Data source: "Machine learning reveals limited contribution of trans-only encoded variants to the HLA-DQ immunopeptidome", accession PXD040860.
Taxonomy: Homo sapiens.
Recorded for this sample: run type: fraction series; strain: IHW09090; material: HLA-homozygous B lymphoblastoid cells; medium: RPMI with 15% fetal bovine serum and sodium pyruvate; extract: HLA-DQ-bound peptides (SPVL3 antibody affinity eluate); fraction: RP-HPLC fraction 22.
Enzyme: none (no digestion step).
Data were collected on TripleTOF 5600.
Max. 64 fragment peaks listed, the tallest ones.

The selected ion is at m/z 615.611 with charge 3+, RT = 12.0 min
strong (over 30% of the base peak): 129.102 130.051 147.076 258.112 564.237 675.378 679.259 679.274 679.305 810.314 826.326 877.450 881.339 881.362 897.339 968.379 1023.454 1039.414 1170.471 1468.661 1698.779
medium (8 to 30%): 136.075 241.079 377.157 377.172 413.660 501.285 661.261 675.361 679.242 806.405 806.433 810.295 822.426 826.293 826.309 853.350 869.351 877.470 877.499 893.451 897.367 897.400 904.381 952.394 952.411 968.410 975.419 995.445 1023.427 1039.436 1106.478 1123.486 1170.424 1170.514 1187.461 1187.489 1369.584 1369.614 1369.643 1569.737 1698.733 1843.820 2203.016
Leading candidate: ERYDDM(+15.99)AAAMKAVTEQ (secure, 98%)
Mods: oxidation on M6; Molecular formula: C75H121N21O29S2; Calculated monoisotopic mass: 1843.8080 Da; Protein: 14-3-3 protein beta/alpha (YWHAB, P31946); Protein's organism: Homo sapiens; Precursor neutral mass: 1843.811 Da; Residues whose order the peaks leave open: E1-D4, K11-A12, T14-E15
Interpreted peaks: y1-NH3 at 130.051, imm. Y at 136.075, y1 at 147.076, y2-H2O at 258.112, y3 at 377.172, b6++ at 413.660, b4 at 564.237, b5-H2O at 661.261, y6 at 675.361, b5 at 679.274, y7 at 806.405, b6 at 826.309, a7 at 869.351, y8 at 877.450, b7 at 897.339, b8-CH4SO at 904.381, b8 at 968.379, b9-CH4SO at 975.419, b9 at 1039.414, b10 at 1170.471, b12 at 1369.584, b13 at 1468.661, b15 at 1698.733